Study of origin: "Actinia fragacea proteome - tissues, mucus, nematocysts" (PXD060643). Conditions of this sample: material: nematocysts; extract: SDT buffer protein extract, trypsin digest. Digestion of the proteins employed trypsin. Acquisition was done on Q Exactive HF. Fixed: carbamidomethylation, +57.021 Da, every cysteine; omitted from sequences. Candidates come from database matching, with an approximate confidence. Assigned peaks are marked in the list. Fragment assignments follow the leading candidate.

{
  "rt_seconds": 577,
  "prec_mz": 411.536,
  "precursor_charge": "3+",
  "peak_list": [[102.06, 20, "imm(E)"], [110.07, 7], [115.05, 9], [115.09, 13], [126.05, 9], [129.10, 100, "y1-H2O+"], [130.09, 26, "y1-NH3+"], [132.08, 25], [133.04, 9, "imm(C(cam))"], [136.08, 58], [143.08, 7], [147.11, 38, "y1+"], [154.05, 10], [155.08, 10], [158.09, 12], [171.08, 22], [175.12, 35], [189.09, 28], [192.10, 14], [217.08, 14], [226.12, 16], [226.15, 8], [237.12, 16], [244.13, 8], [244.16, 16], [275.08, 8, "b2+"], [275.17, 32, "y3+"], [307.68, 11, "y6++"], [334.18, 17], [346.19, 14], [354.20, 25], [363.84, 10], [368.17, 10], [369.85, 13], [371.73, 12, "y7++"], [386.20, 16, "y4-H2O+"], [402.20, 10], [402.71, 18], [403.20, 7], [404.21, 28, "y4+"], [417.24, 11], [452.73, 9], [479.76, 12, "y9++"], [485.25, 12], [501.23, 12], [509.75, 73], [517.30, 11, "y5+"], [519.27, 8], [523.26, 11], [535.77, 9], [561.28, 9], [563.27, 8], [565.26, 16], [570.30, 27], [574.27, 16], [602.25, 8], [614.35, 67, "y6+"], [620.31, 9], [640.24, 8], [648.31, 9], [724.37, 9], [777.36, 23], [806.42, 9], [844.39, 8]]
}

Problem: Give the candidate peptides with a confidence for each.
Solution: {"NCTDKPLEGAK": 0.99}